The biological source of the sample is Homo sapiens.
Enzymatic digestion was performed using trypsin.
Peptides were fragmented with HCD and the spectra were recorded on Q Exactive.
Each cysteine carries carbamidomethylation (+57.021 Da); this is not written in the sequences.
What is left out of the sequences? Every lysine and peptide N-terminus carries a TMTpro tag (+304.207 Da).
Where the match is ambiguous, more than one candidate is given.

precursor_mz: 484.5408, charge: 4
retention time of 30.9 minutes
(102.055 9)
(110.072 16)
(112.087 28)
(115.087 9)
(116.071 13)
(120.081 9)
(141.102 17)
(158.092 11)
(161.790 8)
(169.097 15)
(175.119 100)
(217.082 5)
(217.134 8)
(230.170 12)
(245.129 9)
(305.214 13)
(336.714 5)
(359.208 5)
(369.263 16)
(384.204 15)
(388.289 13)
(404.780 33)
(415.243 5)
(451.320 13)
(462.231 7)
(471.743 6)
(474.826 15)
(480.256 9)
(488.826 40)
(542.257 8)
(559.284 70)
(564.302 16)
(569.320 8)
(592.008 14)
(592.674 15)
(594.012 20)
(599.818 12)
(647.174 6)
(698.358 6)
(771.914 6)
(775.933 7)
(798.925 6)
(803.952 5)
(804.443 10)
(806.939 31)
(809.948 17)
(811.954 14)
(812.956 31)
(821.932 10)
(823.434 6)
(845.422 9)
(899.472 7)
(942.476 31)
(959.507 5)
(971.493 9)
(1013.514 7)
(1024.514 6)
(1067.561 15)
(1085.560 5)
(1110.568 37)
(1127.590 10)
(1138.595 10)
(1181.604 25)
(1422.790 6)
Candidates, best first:
1. KAPAPFRPASER (confidence 99%)
PTMs: only the fixed ones
Explained intensity: 60%
Bond coverage: 6 of 11
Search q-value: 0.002
Neutral mass: 1934.134 Da
Order taken from the database: P3-A4, P5-R7, A9-E11
Fragment matches:
y1 +R: 175.119
y4 +ASE: 462.231
y5 +P: 559.284
y8 +PFR: 959.507
y8²⁺: 480.256
y10 +PA: 1127.590
y10²⁺: 564.302
y11²⁺ +A: 599.818
b1²⁺ +K: 369.263
b2²⁺ +A: 404.780
b4²⁺ +PA: 488.826
y1-NH3: 158.092
y5-NH3: 542.257
y6-NH3: 698.358
y7-NH3: 845.422
y8-NH3: 942.476
y8-NH3²⁺: 471.743
y9-NH3: 1013.514
y10-NH3: 1110.568
y11-NH3: 1181.604
int AP-CO: 141.102
int AP: 169.097
int SE: 217.082
int PF-CO: 217.134
int PF: 245.129
int PAPFR: 569.320
imm(E): 102.055
imm(R-NH3): 112.087
imm(F): 120.081
tag ion: 305.214